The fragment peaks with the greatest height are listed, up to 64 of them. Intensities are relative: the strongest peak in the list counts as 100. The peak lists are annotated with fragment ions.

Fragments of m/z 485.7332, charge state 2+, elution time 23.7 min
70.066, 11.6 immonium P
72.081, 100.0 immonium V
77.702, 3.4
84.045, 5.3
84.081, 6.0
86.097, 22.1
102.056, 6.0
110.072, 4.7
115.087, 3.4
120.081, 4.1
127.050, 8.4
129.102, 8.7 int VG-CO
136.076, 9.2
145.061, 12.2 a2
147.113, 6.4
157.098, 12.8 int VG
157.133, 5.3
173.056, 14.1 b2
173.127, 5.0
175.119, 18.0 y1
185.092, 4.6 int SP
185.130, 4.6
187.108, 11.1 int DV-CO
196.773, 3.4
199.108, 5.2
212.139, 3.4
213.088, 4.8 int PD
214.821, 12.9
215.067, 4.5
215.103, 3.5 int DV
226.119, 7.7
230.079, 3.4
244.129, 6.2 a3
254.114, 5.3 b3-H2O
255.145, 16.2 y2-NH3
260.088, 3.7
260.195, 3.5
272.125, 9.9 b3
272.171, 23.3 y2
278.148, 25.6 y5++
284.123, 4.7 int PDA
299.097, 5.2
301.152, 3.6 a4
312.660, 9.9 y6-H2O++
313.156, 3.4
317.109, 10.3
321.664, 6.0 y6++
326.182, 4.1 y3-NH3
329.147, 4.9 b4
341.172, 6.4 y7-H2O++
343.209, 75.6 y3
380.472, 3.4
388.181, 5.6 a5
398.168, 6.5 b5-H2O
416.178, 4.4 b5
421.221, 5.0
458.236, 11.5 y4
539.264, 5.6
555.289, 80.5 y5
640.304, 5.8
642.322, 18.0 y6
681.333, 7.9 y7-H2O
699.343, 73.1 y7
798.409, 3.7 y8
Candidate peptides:
* GDVGSPDAPR 0.99
Mods: none
Precursor mass error: +0.3 ppm
Intensity explained: 77%
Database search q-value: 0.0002
Protein match: Tubby-related protein 1 (Tulp1, Q9Z273)
Location: 163-172
Stretches of unproven order: G1-D2

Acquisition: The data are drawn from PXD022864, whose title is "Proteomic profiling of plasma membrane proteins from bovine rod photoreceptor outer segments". The study covers Bos taurus and Mus musculus. Digestion protease: trypsin. Mass spectrometer: Q Exactive HF. Fragmentation method: HCD.